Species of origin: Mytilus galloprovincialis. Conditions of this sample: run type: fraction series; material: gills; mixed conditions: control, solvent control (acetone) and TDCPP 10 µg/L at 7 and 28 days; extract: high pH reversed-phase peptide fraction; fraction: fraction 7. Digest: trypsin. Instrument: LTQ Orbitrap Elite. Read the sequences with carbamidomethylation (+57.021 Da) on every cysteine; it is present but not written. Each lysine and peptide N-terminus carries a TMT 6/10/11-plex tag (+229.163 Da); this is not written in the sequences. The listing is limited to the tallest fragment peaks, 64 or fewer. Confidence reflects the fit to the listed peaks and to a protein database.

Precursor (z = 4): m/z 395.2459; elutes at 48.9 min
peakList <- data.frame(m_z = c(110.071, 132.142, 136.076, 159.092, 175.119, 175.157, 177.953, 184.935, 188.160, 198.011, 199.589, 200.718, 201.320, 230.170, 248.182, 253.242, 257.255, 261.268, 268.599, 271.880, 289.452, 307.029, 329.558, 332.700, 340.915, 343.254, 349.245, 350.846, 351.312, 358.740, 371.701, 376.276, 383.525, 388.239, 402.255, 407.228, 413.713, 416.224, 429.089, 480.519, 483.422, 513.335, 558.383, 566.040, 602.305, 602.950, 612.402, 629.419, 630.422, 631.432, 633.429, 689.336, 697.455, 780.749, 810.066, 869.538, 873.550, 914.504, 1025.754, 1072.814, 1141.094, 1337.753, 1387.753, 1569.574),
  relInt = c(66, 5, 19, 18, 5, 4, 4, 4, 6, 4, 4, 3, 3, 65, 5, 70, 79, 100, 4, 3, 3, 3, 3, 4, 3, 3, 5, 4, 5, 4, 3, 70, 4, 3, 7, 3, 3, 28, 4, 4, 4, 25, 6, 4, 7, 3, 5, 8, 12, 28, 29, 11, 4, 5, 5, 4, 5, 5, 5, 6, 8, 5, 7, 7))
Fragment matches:
110.071 → Imm-H
136.076 → Imm-Y
230.170 → cleaved tag
358.740 → b2++
376.276 → y1
388.239 → y4++
402.255 → b3++
513.335 → y2
612.402 → y3
Match: KESYVHK (confident)
Mods: only the fixed ones | Theoretical neutral mass: 1576.9546 Da | Precursor error: -0.0 ppm | From protein: Protein mago nashi (MGAL_10B044134, A0A8B6DB10) | Species: Mytilus galloprovincialis | Precursor neutral mass: 1576.954 Da